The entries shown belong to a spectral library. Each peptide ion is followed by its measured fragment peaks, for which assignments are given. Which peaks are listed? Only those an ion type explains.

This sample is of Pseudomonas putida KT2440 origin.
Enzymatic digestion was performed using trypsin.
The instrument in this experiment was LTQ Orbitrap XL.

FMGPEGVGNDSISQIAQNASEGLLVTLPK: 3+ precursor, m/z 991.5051
	216.097 : 12 [int(SQ)]
	244.165 : 100 [y2]
	357.249 : 23 [y3]
	458.294 : 47 [y4]
	557.365 : 19 [y5]
	670.451 : 15 [y6]
	718.320 : 46 [b7]
	840.555 : 35 [y8]
	969.592 : 17 [y9]
	1056.625 : 74 [y10]
	1073.433 : 9 [b11-H2O]
	1091.437 : 12 [b11]
	1127.667 : 40 [y11]
	1204.526 : 20 [b12]
	1241.701 : 46 [y12]
	1352.741 : 9 [y13-NH3]
	1369.756 : 29 [y13]
	1419.615 : 21 [b14]
	1440.803 : 46 [y14]
	1532.707 : 15 [b15]
P(correct): 99%